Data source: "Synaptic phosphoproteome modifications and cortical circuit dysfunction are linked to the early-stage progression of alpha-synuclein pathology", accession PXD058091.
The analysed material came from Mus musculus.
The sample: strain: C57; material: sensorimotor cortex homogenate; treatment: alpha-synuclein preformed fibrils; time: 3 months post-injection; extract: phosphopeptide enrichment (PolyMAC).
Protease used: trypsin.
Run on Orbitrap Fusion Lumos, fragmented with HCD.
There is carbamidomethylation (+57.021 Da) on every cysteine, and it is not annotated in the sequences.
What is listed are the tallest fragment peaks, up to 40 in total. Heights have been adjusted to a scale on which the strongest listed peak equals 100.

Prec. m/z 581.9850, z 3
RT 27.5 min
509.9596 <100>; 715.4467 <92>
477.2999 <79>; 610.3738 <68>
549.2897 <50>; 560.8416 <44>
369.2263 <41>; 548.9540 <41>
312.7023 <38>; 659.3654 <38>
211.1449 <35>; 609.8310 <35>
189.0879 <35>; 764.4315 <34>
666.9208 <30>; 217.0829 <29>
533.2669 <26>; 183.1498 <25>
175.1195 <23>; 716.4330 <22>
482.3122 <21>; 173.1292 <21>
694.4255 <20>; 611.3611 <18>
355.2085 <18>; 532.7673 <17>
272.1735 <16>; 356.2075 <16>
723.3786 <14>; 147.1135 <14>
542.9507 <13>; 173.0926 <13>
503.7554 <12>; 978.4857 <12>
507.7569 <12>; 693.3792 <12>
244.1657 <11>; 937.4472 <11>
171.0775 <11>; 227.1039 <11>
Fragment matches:
m/z 175.1195: y1 +R
m/z 312.7023: y5^2+
m/z 609.8310: y10^2+
m/z 659.3654: y11^2+ +V
m/z 764.4315: y13^2+ +PL
m/z 509.9596: y13^3+
m/z 217.0829: b2 +SE
m/z 560.8416: y10-98^2+
m/z 610.3738: y11-98^2+
m/z 666.9208: y12-98^2+
m/z 715.4467: y13-98^2+
m/z 189.0879: a2
Ranking:
1. SEPLVSGIRT[+79.9663]PPVRR (confidence 0.75)
2. SEPLVS[+79.9663]GIRTPPVRR (confidence 0.15)
Observed mass: 1742.933 Da